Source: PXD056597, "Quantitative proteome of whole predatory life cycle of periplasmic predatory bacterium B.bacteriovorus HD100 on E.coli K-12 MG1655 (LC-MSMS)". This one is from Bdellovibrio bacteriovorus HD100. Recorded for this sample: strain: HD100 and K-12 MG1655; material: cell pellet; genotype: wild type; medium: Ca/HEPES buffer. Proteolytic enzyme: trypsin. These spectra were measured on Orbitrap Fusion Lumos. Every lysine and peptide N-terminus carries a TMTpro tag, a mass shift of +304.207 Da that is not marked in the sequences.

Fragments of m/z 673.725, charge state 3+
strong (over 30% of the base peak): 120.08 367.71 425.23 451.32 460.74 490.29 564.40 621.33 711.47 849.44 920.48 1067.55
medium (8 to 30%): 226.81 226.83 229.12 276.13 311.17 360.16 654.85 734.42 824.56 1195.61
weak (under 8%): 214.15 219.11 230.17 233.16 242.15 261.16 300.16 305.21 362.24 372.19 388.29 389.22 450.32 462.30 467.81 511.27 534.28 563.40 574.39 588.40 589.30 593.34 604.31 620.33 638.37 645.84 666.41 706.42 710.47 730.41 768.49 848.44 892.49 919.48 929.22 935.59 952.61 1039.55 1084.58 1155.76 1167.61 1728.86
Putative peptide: GQMLDAFQLFLK [0.99]
Monoisotopic mass: 2018.1520 Da
Share of listed intensity explained: 77%
Bond coverage: 11 of 11
Taxon: Bdellovibrio bacteriovorus
Assigned peaks: imm(F) 120.08 | int QL-28 214.15 | int AF 219.11 | int LD 229.12 | int LF-28 233.16 | int QL 242.15 | int LF 261.16 | int FQ 276.13 | int LDA 300.16 | intact tag 305.21 | int MLD 360.16 | b1 362.24 | int FQL 389.22 | y1 451.32 | a2 462.30 | b2 490.29 | y2 564.40 | a3 593.34 | b3-17 604.31 | b3 621.33 | a4 706.42 | y3 711.47 | b4 734.42 | y4 824.56 | b5 849.44 | b6 920.48 | y5-17 935.59 | y5 952.61 | a7 1039.55 | b7 1067.55 | a8 1167.61 | b8 1195.61